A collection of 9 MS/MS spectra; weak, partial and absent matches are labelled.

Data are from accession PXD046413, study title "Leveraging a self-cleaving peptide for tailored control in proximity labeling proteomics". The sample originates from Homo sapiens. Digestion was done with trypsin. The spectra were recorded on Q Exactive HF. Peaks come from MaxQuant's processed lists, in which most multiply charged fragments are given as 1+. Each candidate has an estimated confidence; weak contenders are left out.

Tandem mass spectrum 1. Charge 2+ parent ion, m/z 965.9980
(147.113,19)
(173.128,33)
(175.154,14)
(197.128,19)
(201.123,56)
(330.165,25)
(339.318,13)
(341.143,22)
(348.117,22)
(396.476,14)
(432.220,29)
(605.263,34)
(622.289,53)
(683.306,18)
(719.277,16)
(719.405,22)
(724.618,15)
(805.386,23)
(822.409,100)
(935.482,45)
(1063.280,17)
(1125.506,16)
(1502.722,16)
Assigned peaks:
mz,ion
147.113,y1
432.220,y4
622.289,y5
822.409,y7
935.482,y8
201.123,b2
605.263,y5-NH3
805.386,y7-NH3
173.128,a2
330.165,int(TID)
341.143,int(PEN)
Sequence: VTIDPENNLISIW[Trp->Kynurenin]NNGK (40%)
Observed mass: 1929.981 Da

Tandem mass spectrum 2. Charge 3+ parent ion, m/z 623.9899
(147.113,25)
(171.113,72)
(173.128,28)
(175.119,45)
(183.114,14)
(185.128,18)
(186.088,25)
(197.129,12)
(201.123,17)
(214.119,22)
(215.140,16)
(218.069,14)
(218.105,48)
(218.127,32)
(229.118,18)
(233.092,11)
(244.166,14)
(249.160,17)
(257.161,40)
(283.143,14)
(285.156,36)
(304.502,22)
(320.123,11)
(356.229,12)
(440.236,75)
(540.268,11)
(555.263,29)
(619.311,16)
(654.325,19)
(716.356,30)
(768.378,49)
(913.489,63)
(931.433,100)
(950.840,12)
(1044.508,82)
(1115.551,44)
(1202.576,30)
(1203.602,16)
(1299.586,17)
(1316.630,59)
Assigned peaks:
mz,ion
175.119,y1
440.236,y4
555.263,y5
654.325,y6
768.378,y7
931.433,y8
1044.508,y9
1115.551,y10
1202.576,y11
1316.630,y12
171.113,b2
1299.586,y12-NH3
185.128,int(AL)
186.088,int(AGG)
214.119,int(VN)
285.156,int(VAGG)
Sequence: AVAGGVVNSALYNVDAGHR (99%)
Monoisotopic mass: 1868.9493 Da | Error: -0.8 ppm | Observed mass: 1868.948 Da | Specificity: one end was not made by the enzyme

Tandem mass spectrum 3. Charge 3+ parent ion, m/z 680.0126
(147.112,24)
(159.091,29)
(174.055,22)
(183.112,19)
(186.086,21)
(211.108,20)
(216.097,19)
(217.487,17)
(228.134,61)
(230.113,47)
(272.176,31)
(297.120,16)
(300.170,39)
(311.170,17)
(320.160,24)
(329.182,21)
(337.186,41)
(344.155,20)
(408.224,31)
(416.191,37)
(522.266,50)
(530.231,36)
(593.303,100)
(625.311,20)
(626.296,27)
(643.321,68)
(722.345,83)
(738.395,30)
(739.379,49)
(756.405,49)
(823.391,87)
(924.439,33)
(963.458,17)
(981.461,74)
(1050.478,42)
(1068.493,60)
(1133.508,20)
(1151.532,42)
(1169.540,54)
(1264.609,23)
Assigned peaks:
mz,ion
147.112,y1
337.186,y2
408.224,y3
522.266,y4
593.303,y5
722.345,y6
823.391,y7
924.439,y8
981.461,y9
1068.493,y10
1169.540,y11
228.134,b2
329.182,b3
643.321,b5
756.405,b6
320.160,y2-NH3
963.458,y9-H2O
1050.478,y10-H2O
1151.532,y11-H2O
1264.609,y12-H2O
211.108,b2-NH3
311.170,b3-H2O
625.311,b5-H2O
626.296,b5-NH3
738.395,b6-H2O
739.379,b6-NH3
186.086,int(AN)
216.097,int(NT)
230.113,int(TQ)
272.176,int(WL-CO)
300.170,int(WL)
344.155,int(NTQ)
416.191,int(TQW)
530.231,int(NTQW)
159.091,immonium W
Sequence: INTQWLLTSGTTEANAW[Trp->Kynurenin]K (90%)
Monoisotopic mass: 2037.0167 Da | Error: -0.4 ppm | Observed mass: 2037.016 Da

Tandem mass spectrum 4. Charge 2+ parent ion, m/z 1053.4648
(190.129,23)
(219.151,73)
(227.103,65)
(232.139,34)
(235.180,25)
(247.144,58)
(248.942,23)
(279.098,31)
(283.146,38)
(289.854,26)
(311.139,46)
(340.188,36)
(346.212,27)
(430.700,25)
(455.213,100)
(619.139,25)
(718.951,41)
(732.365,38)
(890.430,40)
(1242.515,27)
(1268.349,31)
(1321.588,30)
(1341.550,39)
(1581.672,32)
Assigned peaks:
mz,ion
232.139,y2
227.103,b2
455.213,b4
1321.588,b11
Sequence: PEDLLDGC[+45.9877]RIYLC[+45.9877]GFSGR (45%)
Observed mass: 2104.915 Da

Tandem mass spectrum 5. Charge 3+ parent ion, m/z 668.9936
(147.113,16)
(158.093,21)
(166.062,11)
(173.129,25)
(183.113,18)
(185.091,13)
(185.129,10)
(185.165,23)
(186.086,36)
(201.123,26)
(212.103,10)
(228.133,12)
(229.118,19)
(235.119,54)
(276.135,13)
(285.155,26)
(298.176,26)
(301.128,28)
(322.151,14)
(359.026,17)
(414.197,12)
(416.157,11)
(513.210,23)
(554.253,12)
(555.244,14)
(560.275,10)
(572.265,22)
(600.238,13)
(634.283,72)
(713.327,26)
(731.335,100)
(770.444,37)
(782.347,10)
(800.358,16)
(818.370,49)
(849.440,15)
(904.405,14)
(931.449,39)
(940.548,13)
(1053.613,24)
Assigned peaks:
mz,ion
634.283,y5
731.335,y6
818.370,y7
931.449,y8
229.118,b2
414.197,b4
572.265,b6
904.405,b9
713.327,y6-H2O
800.358,y7-H2O
554.253,b6-H2O
555.244,b6-NH3
201.123,a2
158.093,int(NA-CO)
185.091,int(SP)
186.086,int(NA)
228.133,int(GAV)
235.119,int(PH)
276.135,int(FQ)
298.176,int(ISP)
301.128,int(HY)
322.151,int(SPH)
416.157,int(HYD)
513.210,int(PHYD)
600.238,int(PHYDS)
Sequence: LDNASAFQGAVISPHYDSL (90%)
Monoisotopic mass: 2003.9589 Da | Error: +0.1 ppm | Observed mass: 2003.959 Da | Specificity: one end was not made by the enzyme

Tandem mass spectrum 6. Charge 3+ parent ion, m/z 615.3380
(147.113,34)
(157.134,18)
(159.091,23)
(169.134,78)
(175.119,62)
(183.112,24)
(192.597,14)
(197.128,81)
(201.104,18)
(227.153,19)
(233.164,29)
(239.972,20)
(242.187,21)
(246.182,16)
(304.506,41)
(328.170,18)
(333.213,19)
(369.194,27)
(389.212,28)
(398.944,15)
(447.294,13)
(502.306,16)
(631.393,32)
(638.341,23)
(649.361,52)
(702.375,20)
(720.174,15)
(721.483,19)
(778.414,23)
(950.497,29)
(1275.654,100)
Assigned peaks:
mz,ion
147.113,y1
246.182,y2
333.213,y3
950.497,y8
1275.654,y11
638.341,y11++
702.375,y12++
328.170,b3
201.104,a2
159.091,immonium W
Sequence: MPVIKPDIANW[Trp->Kynurenin]ELSVK (35%)
Observed mass: 1842.992 Da

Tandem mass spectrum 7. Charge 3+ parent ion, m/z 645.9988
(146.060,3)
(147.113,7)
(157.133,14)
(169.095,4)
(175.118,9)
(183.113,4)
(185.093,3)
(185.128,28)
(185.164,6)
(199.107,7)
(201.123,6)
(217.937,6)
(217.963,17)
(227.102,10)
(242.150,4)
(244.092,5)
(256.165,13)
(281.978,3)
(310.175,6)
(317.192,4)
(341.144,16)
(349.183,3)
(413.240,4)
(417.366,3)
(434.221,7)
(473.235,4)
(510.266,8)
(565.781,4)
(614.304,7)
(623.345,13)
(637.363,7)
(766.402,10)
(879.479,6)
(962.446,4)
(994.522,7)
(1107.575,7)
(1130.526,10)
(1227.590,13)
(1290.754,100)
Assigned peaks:
mz,ion
147.113,y1
310.175,y2
473.235,y3
962.446,y7
565.781,y9++
1227.590,y10
614.304,y10++
185.128,b2
256.165,b3
157.133,a2
341.144,int(PEN)
Sequence: LAALPENPPAIDW[Trp->Kynurenin]AYYK (85%)
Monoisotopic mass: 1934.9778 Da | Error: -1.7 ppm | Observed mass: 1934.975 Da

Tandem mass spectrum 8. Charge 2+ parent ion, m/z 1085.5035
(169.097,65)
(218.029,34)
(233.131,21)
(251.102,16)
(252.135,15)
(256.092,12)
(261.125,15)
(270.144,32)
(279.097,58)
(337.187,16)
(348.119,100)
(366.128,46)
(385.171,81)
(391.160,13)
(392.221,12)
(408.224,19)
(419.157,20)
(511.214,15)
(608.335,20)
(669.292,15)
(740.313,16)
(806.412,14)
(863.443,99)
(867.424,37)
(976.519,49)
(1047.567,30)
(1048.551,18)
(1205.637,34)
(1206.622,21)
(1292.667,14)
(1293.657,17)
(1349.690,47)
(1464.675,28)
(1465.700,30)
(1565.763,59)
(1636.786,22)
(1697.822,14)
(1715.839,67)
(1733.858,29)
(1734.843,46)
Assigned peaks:
mz,ion
806.412,y6
863.443,y7
976.519,y8
1047.567,y9
1205.637,y11
1292.667,y12
1349.690,y13
1565.763,y15
1636.786,y16
1733.858,y17
867.424,y17++
279.097,b2
366.128,b3
1715.839,y17-H2O
348.119,b3-H2O
419.157,b4-H2O
251.102,a2
169.097,int(AP)
252.135,int(PAT-H2O)
270.144,int(PAT)
385.171,int(PATD)
Sequence: YDSAPATDGSGTALGWTVAW[Oxidation]K (35%); or YDSAPATDGSGTALGW[Oxidation]TVAWK (35%)
Observed mass: 2168.992 Da

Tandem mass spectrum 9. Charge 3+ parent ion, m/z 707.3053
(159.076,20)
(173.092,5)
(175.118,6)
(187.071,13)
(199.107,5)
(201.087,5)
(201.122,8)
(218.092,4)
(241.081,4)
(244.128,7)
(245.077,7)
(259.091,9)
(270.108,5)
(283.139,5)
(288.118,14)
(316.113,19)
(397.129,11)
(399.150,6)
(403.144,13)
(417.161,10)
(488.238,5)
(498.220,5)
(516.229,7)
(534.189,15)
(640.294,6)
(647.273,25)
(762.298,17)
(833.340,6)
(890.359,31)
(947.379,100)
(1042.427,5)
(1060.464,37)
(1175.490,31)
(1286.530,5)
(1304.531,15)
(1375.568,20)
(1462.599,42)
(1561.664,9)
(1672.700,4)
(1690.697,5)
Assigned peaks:
mz,ion
175.118,y1
397.129,y2
534.189,y3
647.273,y4
762.298,y5
833.340,y6
890.359,y7
947.379,y8
1175.490,y10
1304.531,y11
1375.568,y12
1462.599,y13
1561.664,y14
1690.697,y15
244.128,b3
1286.530,y11-H2O
1672.700,y15-H2O
283.139,b4-H2O
640.294,b7-H2O
1042.427,b11-H2O
159.076,int(TG)
173.092,int(AT)
187.071,int(GE)
201.087,int(AE)
241.081,int(EE-H2O)
245.077,int(ED)
259.091,int(EE)
270.108,int(TGE-H2O)
288.118,int(TGE)
316.113,int(GEE)
403.144,int(SAED)
417.161,int(TGEE)
Sequence: AATGEEVSAEDLGGADLHC[+119.0041]R (40%)
Observed mass: 2118.894 Da